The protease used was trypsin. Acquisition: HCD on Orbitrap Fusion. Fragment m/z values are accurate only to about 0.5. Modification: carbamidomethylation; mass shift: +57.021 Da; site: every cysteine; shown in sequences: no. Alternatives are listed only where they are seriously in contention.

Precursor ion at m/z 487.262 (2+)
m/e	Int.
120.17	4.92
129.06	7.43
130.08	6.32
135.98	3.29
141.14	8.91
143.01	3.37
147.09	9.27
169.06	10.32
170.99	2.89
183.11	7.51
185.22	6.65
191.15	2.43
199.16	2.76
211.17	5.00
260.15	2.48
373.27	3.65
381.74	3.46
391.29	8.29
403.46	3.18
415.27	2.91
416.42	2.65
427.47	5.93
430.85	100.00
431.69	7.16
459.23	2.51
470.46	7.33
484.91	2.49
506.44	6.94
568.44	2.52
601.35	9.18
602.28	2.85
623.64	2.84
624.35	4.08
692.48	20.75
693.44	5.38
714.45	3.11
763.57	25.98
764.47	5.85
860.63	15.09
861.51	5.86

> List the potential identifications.
IPAWDMIK
Estimated probability: 0.99

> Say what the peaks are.
147.09,y1
211.17,b2
260.15,y2
391.29,y3
430.85,y7++
506.44,y4
692.48,y5
693.44,y5 13C
714.45,b6
763.57,y6
764.47,y6 13C
860.63,y7
861.51,y7 13C

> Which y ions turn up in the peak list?
y1, y2, y3, y4, y5, y6 and y7.

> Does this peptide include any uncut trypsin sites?
Zero.

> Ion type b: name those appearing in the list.
b2 and b6.

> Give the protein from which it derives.
Radical SAM core domain-containing protein (TK0001_0689, A0A2N9AIY5), residues 353 to 360 (not unique: other genes encoding it, 2).